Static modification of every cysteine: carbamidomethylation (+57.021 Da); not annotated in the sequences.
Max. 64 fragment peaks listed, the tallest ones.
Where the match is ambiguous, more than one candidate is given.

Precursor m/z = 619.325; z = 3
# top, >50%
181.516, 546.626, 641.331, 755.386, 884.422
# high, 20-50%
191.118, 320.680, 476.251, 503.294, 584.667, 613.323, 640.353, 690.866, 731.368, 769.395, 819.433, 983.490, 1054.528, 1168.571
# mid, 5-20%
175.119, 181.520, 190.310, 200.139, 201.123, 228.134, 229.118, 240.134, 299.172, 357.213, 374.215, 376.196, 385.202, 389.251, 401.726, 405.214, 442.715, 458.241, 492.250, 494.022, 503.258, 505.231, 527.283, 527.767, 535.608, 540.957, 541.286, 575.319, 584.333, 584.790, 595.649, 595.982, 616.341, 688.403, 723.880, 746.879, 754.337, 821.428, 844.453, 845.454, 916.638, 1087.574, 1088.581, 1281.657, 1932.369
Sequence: AFKEVLNAVDEHNITR
Match probability: 0.99
Molecular formula: C81H130N24O26; Monoisotopic mass: 1854.9588 Da; Explained intensity: 71%; Bond coverage: 14 of 15; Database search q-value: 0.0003; Order taken from the database: I14-T15
Interpreted peaks: 175.12 [y1] | 389.25 [y3] | 503.29 [y4] | 640.35 [y5] | 320.68 [y5++] | 769.40 [y6] | 385.20 [y6++] | 884.42 [y7] | 442.72 [y7++] | 983.49 [y8] | 492.25 [y8++] | 1054.53 [y9] | 527.77 [y9++] | 1168.57 [y10] | 584.79 [y10++] | 1281.66 [y11] | 641.33 [y11++] | 690.87 [y12++] | 755.39 [y13++] | 819.43 [y14++] | 546.63 [y14+++] | 595.65 [y15+++] | 476.25 [b4] | 575.32 [b5] | 688.40 [b6] | 401.73 [b7++] | 1087.57 [b10] | 376.20 [y6-H2O++] | 746.88 [y13-NH3++] | 458.24 [b4-H2O] | 191.12 [a2] | 613.32 [parent-H2O+++] | 200.14 [int LN-CO] | 201.12 [int EV-CO] | 228.13 [int LN] | 229.12 [int EV] | 299.17 [int LNA] | 357.21 [int KEV] | 405.21 [int FKE] | 595.98 [y15+++ isotope] | 1088.58 [b10 isotope]

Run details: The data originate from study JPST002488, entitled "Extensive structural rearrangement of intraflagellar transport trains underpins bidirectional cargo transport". Sample organism: Chlamydomonas reinhardtii. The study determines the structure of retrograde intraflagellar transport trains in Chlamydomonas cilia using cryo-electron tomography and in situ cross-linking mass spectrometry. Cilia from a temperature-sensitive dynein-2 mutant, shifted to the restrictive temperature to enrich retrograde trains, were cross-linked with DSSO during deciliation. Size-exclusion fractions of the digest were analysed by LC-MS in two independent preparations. Conditions of this sample: strain: CC-4422 (dhc1b-3, mt+); genotype: dhc1b-3 temperature-sensitive dynein-2 heavy chain mutant; material: cilia; treatment: 34 °C for 10 hours, in situ DSSO cross-linking; medium: Tris-acetate-phosphate (TAP); extract: DSSO cross-linked peptides, size exclusion chromatography fraction; fraction: SEC C4. The sample was digested using trypsin. The instrument used was Orbitrap Eclipse.